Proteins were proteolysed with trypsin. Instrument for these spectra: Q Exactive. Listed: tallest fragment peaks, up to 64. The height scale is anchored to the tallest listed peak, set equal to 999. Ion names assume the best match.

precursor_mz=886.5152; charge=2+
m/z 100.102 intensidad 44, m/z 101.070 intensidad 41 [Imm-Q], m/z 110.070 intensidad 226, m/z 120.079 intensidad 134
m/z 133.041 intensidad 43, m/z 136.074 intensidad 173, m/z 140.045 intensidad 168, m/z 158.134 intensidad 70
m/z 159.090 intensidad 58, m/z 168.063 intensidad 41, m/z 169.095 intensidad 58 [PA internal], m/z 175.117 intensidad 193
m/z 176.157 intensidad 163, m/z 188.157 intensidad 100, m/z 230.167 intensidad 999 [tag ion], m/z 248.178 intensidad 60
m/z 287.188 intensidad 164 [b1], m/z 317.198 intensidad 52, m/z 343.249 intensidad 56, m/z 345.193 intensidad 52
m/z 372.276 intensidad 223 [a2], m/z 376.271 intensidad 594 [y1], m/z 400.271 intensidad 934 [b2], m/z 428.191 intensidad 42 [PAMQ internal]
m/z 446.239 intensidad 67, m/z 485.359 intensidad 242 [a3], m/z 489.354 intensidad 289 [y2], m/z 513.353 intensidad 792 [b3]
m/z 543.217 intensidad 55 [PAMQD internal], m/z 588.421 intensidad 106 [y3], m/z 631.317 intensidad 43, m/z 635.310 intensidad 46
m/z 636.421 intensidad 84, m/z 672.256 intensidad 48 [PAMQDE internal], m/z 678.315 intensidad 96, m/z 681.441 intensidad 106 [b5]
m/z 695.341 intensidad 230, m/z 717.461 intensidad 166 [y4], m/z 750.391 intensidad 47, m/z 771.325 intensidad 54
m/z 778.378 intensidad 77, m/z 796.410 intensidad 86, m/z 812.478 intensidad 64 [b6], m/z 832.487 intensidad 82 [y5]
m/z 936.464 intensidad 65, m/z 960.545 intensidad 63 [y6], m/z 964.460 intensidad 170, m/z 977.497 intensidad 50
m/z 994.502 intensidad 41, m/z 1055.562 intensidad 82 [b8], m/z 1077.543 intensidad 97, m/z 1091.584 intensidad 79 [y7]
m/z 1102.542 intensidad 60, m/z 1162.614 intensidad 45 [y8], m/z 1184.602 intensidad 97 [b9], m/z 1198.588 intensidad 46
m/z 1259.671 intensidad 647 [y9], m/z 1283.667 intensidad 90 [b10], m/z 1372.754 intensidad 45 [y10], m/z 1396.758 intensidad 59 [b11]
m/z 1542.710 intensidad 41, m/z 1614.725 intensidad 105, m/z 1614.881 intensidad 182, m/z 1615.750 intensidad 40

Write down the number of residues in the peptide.
A total of 12 residues.

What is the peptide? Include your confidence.
1. [TMT6plex]-GLIPAMQDEVIK[TMT6plex], probability 99%

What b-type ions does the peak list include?
b1, b2, b3, b5, b6, b8, b9, b10 and b11.

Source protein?
EF-hand domain-containing protein (NEMVEDRAFT_v1g247152, A7SSK5), residues 144 to 155.

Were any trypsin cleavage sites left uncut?
There are none.